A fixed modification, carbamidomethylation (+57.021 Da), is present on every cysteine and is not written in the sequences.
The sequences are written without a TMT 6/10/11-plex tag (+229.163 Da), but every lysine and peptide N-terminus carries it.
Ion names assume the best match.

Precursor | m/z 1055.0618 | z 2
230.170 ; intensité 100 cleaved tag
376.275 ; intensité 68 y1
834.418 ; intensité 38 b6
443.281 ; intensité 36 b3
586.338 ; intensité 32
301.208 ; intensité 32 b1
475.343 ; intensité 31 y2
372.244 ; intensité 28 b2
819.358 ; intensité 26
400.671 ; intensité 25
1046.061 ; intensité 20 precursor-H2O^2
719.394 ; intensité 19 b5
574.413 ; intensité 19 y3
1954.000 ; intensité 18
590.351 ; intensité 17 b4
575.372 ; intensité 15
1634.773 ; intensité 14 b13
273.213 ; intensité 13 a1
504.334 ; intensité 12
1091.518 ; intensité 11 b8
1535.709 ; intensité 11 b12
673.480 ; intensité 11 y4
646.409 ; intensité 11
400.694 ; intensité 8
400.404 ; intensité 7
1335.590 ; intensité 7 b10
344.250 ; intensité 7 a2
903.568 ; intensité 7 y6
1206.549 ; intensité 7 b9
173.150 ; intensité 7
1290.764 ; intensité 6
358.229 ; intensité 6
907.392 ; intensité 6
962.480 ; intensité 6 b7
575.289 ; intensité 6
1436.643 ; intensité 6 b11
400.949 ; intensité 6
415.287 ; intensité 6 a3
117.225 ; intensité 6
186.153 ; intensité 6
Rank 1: AAAFEDQEN[Deamidated]ETVVVK 0.99
Modifications: deamidation on N9
Molecular formula: C87[13C]8H151N19[15N]2O32
Calculated monoisotopic mass: 2108.1043 Da
Matched intensity: 72%
Backbone bonds with an ion: 14 of 14

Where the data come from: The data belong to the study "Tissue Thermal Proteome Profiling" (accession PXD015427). Material from Rattus norvegicus was analysed. Cleavage enzyme: trypsin. MS instrument: Q Exactive | fragmentation: HCD.